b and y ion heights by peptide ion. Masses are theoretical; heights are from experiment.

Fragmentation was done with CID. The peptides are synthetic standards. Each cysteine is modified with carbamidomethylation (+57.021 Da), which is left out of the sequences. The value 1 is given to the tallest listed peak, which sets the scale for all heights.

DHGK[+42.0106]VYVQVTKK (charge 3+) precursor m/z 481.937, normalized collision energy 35
147.113 → 0.04 = y1
188.631 → 0.12 = y3^2
238.166 → 0.02 = y4^2
240.614 → 0.02 = b4^2
253.093 → 0.17 = b2
275.208 → 0.02 = y2
290.148 → 0.03 = b5^2
302.195 → 0.07 = y5^2
310.115 → 0.02 = b3
351.729 → 0.09 = y6^2
371.680 → 0.15 = b6^2
376.255 → 0.14 = y3
421.214 → 0.13 = b7^2
433.261 → 0.08 = y7^2
475.324 → 1.00 = y4
534.777 → 0.02 = b9^2
567.848 → 0.04 = y9^2
579.289 → 0.41 = b5
585.301 → 0.10 = b10^2
596.358 → 0.69 = y10^2
603.382 → 0.32 = y5
649.349 → 0.04 = b11^2
664.888 → 0.02 = y11^2
702.451 → 0.16 = y6
742.352 → 0.33 = b6
841.420 → 0.08 = b7
865.514 → 0.04 = y7
964.583 → 0.01 = y8
969.479 → 0.02 = b8
1068.547 → 0.02 = b9

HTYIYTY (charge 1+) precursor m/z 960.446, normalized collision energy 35
283.129 → 0.01 = y2
402.177 → 0.22 = b3
446.192 → 0.09 = y3
515.261 → 0.78 = b4
678.325 → 1.00 = b5
722.340 → 0.11 = y5
779.372 → 0.88 = b6
823.387 → 0.02 = y6

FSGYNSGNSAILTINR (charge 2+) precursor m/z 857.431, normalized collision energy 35
289.162 → 0.09 = y2
402.246 → 0.17 = y3
455.193 → 0.03 = b4
503.294 → 0.79 = y4
529.801 → 0.01 = y10^2
569.235 → 0.06 = b5
616.378 → 1.00 = y5
630.339 → 0.02 = y12^2
656.267 → 0.04 = b6
711.870 → 0.05 = y13^2
713.289 → 0.02 = b7
729.462 → 0.34 = y6
740.381 → 0.16 = y14^2
783.897 → 0.05 = y15^2
800.499 → 0.20 = y7
827.332 → 0.09 = b8
887.531 → 0.23 = y8
914.364 → 0.05 = b9
985.401 → 0.06 = b10
1001.574 → 0.13 = y9
1058.595 → 0.34 = y10
1098.485 → 0.24 = b11
1145.627 → 0.39 = y11
1211.569 → 0.25 = b12
1259.670 → 0.29 = y12
1312.617 → 0.10 = b13
1422.734 → 0.01 = y13
1425.701 → 0.08 = b14
1479.755 → 0.02 = y14
1539.744 → 0.04 = b15

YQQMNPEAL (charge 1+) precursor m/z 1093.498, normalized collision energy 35
420.188 → 0.05 = b3
429.234 → 0.09 = y4
543.277 → 0.14 = y5
551.228 → 0.04 = b4
665.271 → 0.54 = b5
674.318 → 0.06 = y6
762.324 → 0.03 = b6
802.376 → 0.12 = y7
891.367 → 0.24 = b7
930.435 → 0.01 = y8
962.404 → 1.00 = b8

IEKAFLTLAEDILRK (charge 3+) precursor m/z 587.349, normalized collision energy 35
243.134 → 0.10 = b2
265.195 → 0.04 = y4^2
303.214 → 0.03 = y2
322.708 → 0.04 = y5^2
371.229 → 0.03 = b3
387.229 → 0.03 = y6^2
416.298 → 0.08 = y3
422.748 → 0.08 = y7^2
442.266 → 0.06 = b4
458.779 → 0.03 = b8^2
479.290 → 0.06 = y8^2
494.297 → 0.01 = b9^2
529.382 → 0.14 = y4
558.819 → 0.03 = b10^2
616.332 → 0.03 = b11^2
644.409 → 0.15 = y5
659.890 → 0.41 = y11^2
672.874 → 0.01 = b12^2
695.409 → 0.53 = y12^2
702.419 → 0.05 = b6
759.456 → 1.00 = y13^2
773.452 → 0.16 = y6
803.466 → 0.06 = b7
807.467 → 0.11 = b14^2
823.977 → 0.47 = y14^2
844.489 → 0.15 = y7
916.550 → 0.04 = b8
957.573 → 0.04 = y8
987.587 → 0.03 = b9
1058.620 → 0.03 = y9
1231.657 → 0.03 = b11

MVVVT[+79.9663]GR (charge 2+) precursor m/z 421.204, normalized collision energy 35
175.119 → 0.02 = y1
231.116 → 0.42 = b2
232.140 → 0.05 = y2
306.149 → 0.04 = y5^2
330.185 → 0.12 = b3
355.683 → 0.02 = y6^2
413.154 → 0.14 = y3
512.223 → 0.22 = y4
611.291 → 1.00 = y5
710.360 → 0.08 = y6

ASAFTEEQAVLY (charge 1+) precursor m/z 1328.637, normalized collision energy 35
593.329 → 0.02 = y5
607.272 → 0.01 = b6
722.372 → 0.02 = y6
736.315 → 0.02 = b7
851.415 → 0.03 = y7
864.373 → 0.10 = b8
935.411 → 0.26 = b9
1034.479 → 0.90 = b10
1147.563 → 1.00 = b11

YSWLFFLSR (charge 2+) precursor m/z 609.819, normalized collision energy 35
175.119 → 0.02 = y1
251.103 → 0.10 = b2
262.151 → 0.15 = y2
375.235 → 0.12 = y3
437.182 → 0.17 = b3
484.771 → 0.29 = y7^2
522.303 → 0.56 = y4
550.266 → 0.35 = b4
669.372 → 1.00 = y5
697.334 → 0.16 = b5
782.456 → 0.38 = y6
844.403 → 0.07 = b6
957.487 → 0.13 = b7
968.535 → 0.42 = y7
1044.519 → 0.04 = b8
1055.567 → 0.05 = y8

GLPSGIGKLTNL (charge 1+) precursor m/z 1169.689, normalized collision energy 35
412.219 → 0.02 = b5
525.303 → 0.06 = b6
582.325 → 0.03 = b7
588.372 → 0.04 = y5
645.393 → 0.15 = y6
710.420 → 0.06 = b8
758.477 → 0.03 = y7
815.499 → 0.09 = y8
823.504 → 0.37 = b9
902.531 → 0.02 = y9
924.551 → 0.23 = b10
999.583 → 1.00 = y10
1038.594 → 0.28 = b11

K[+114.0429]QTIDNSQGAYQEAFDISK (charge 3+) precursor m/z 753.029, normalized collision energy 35
231.632 → 0.02 = y4^2
234.145 → 0.19 = y2
293.171 → 0.03 = b4^2
305.166 → 0.01 = y5^2
347.229 → 0.17 = y3
350.685 → 0.07 = b5^2
371.204 → 0.15 = b2
405.206 → 0.05 = y7^2
407.706 → 0.05 = b6^2
451.222 → 0.06 = b7^2
462.256 → 0.47 = y4
469.235 → 0.16 = y8^2
472.251 → 0.16 = b3
515.252 → 0.21 = b8^2
543.762 → 0.07 = b9^2
550.767 → 0.57 = y9^2
579.281 → 0.35 = b10^2
585.336 → 0.42 = b4
586.285 → 0.27 = y10^2
609.324 → 0.64 = y5
614.796 → 0.33 = y11^2
660.813 → 0.39 = b11^2
678.825 → 0.60 = y12^2
680.361 → 0.86 = y6
700.362 → 0.50 = b5
722.341 → 0.32 = y13^2
724.842 → 0.75 = b12^2
779.363 → 0.83 = y14^2
789.363 → 0.56 = b13^2
809.404 → 1.00 = y7
814.405 → 0.27 = b6
824.882 → 0.23 = b14^2
836.876 → 0.54 = y15^2
893.418 → 0.18 = y16^2
898.416 → 0.34 = b15^2
901.437 → 0.25 = b7
937.463 → 0.95 = y8
943.942 → 0.46 = y17^2
955.929 → 0.27 = b16^2
1007.971 → 0.20 = y18^2
1012.471 → 0.88 = b17^2
1029.496 → 0.34 = b8
1055.987 → 0.31 = b18^2
1086.517 → 0.16 = b9
1100.526 → 0.75 = y9
1157.555 → 0.29 = b10
1171.563 → 0.15 = y10
1228.584 → 0.47 = y11
1320.618 → 0.11 = b11
1356.643 → 0.03 = y12
1557.718 → 0.02 = y14

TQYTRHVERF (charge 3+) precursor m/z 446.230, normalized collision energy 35
230.114 → 0.05 = b2
393.177 → 0.02 = b3
394.196 → 0.03 = b6^2
422.233 → 0.01 = y6^2
451.230 → 0.01 = y3
472.757 → 0.06 = y7^2
550.298 → 0.02 = y4
554.288 → 1.00 = y8^2
586.302 → 0.01 = b9^2
618.318 → 0.03 = y9^2
687.357 → 0.02 = y5
787.385 → 0.02 = b6